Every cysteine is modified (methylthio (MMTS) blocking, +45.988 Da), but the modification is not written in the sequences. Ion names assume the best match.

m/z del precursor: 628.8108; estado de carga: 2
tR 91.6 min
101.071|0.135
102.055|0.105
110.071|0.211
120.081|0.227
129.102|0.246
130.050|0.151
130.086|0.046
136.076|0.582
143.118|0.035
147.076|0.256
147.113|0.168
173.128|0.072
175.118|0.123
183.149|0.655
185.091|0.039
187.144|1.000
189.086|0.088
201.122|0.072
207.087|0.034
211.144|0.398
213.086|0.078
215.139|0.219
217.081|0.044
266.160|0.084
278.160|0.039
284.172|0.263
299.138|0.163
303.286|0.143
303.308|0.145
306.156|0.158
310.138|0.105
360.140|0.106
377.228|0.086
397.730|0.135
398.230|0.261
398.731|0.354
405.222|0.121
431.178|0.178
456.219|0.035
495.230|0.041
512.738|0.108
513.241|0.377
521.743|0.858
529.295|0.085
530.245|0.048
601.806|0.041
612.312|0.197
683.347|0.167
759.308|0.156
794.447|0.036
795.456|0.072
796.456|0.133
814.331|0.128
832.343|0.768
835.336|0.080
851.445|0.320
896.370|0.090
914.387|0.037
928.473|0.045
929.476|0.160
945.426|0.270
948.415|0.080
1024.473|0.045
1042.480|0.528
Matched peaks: 147.11 is y1 +K, 284.17 is y2 +H, 456.22 is y4 +GD, 513.24 is y5 +G, 612.31 is y6 +V, 683.35 is y7 +A, 832.34 is y8 +C, 945.43 is y9 +L, 1042.48 is y10 +P, 521.74 is y10²⁺, 215.14 is b2 +TL, 129.10 is y1-H2O, 130.09 is y1-NH3, 266.16 is y2-H2O, 495.23 is y5-H2O, 814.33 is y8-H2O, 1024.47 is y10-H2O, 512.74 is y10-H2O²⁺, 187.14 is a2, 183.15 is int. LP-CO, 211.14 is int. LP, 360.14 is int. PLC, 431.18 is int. PLCA, 530.25 is int. PLCAV, 110.07 is imm. H
Best match: TLPLCAVGGDHK
Confidence in the match: 99%
Theoretical neutral mass: 1255.6053 Da | Matched intensity: 58% | Bond coverage: 9 of 11 | Source protein: Nucleoporin Nup37 (Nup37, Q9CWU9) | Residues: 307-318 | Measured neutral mass: 1255.607 Da | Stretches of unproven order: T1-L2, G9-D10

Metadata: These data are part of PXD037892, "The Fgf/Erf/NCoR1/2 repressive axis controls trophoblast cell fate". Organism(s): Mus musculus. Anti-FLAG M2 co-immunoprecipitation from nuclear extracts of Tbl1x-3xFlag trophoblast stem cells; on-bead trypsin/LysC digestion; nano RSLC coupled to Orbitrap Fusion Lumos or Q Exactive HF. Sample conditions: strain: TSGFP trophoblast stem cell line; material: trophoblast stem cells; genotype: Tbl1x-3xFlag overexpression; treatment: PD0325901; dose: 3 µM; extract: anti-FLAG co-immunoprecipitation of nuclear extract, on-bead digest; method: Q Exactive HF. Enzyme used for proteolysis: trypsin. Fragmentation method: HCD.